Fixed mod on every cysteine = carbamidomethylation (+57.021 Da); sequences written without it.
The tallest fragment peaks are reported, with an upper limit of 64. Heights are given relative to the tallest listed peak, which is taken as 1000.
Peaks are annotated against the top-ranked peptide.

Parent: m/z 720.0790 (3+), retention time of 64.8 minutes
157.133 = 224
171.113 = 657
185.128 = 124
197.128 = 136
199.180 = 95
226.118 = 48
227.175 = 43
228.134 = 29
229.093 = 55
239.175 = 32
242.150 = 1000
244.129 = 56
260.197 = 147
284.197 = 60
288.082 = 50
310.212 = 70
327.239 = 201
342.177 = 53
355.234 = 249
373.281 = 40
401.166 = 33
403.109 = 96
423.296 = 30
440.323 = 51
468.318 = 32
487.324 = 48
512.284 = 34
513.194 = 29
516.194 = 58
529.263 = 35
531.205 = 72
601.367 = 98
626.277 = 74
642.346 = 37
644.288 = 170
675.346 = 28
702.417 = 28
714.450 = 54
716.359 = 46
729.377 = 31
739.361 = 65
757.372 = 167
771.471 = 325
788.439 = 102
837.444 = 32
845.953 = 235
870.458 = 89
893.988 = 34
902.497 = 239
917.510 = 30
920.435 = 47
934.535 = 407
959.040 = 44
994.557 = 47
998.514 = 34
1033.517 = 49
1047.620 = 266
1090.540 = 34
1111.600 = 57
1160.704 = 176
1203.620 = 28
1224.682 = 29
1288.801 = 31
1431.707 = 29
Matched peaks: 242.150 [b3]; 171.113 [b2]; 934.535 [y8]; 771.471 [y7]; 1047.620 [y9]; 355.234 [b4]; 902.497 [y16²⁺]; 845.953 [y15²⁺]; 157.133 [LA-CO internal]; 327.239 [a4]; 1160.704 [y10]; 260.197 [y2]; 185.128 [LA internal]; 788.439 [y14²⁺]; 601.367 [y5]; 403.109 [N(deam)GDD internal]; 199.180 [IL-CO internal]; 1111.600 [b11]; 244.129 [DK internal]; 229.093 [NN internal]; 714.450 [y6]; 342.177 [LNN internal]; 440.323 [a5]; 288.082 [N(deam)GD internal]; 487.324 [y4]; 994.557 [y18²⁺]; 959.040 [y17²⁺]; 227.175 [IL internal]; 373.281 [y3]; 998.514 [b10]; 893.988 [y16-NH3²⁺]; 401.166 [LN(deam)GD internal]; 468.318 [b5]; 837.444 [y15-NH3²⁺]; 1288.801 [y11]; 917.510 [y8-NH3]; 1224.682 [b12]; 228.134 [LN internal]; 702.417 [y12²⁺]
Leading candidate: GLAILN(deam)GDDKLLYGLNNLLK (prob. 99%)
Modifications: deamidation on N6 | Formula: C98H164N24O30 | Calculated mass: 2157.2045 Da | Intensity explained: 79% | Bonds covered: 16 of 19 | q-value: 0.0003 | Source protein: UDP-N-acetylmuramoyl-tripeptide--D-alanyl-D-alanine ligase (murF, A3DE30) | Residues: 217-236 | Protein's organism: Acetivibrio thermocellus | Residues the ladder does not order: G1-L2, G7-D8, L19-K20

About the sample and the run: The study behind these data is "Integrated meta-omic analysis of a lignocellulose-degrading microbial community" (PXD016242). The sample: organism: SEM1b microbial consortium (Ruminiclostridium thermocellum, Coprothermobacter proteolyticus, Methanothermobacter thermautotrophicus and others); material: cells from culture; medium: spruce cellulose medium; time: 23 h. Proteins were digested with trypsin. Spectra from Q Exactive, fragmentation method HCD.